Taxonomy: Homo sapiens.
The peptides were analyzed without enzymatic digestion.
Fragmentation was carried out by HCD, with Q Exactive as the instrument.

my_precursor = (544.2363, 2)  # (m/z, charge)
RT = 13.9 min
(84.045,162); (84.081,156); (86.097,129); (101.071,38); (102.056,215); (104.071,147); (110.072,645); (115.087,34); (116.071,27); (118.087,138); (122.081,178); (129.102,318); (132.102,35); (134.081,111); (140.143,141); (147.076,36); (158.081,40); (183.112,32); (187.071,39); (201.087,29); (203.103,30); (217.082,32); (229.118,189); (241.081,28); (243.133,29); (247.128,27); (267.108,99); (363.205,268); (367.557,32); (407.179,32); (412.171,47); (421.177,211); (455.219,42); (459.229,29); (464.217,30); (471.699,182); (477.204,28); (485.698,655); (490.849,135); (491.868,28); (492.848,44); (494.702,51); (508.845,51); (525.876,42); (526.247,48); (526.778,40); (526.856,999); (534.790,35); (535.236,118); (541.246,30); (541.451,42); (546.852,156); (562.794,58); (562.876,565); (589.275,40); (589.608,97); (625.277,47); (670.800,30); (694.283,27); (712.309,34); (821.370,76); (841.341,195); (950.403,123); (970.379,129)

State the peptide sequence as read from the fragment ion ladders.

The precursor at m/z 544.2363 with charge 2+ has a neutral mass of 1086.458 Da.

y series, C-terminal end first, starting from the mass of water plus a proton (19.018):
y1 118.087: +99.069 = V
y2 247.128: +129.041 = E
y? 821.370: +574.242 = unidentified residues
y? 950.403: +129.033 = E
Delta mass, final y ion to intact peptide (MH+): 137.06 = H

Start at 1.007 (a proton) and follow the b series from the N-terminus:
b2 267.108: +266.101 = a gap that could be E + H
b? 625.277: +358.169 = unidentified residues
b? 712.309: +87.032 = S
b? 841.341: +129.032 = E
b? 970.379: +129.038 = E
Interval from the last b ion to the full peptide (MH+ less H2O): 99.08 = V

Together the steps give HE[358.169 Da]SEEV, with each open stretch written as its mass.

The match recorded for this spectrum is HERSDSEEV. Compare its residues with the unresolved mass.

358.169: RSD, 358.160 by calculation
The peptide's calculated mass is 1086.458 Da.

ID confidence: confident, 99%
Ion assignments: 118.087: y1; 247.128: y2; 821.370: y7; 950.403: y8; 267.108: b2; 625.277: b5; 712.309: b6; 841.341: b7; 421.177: b7(2+); 970.379: b8; 485.698: b8(2+); 229.118: y2-H2O; 694.283: b6-H2O; 412.171: b7-H2O(2+); 535.236: parent-H2O(2+); 84.045: Imm-E-H2O; 102.056: Imm-E; 110.072: Imm-H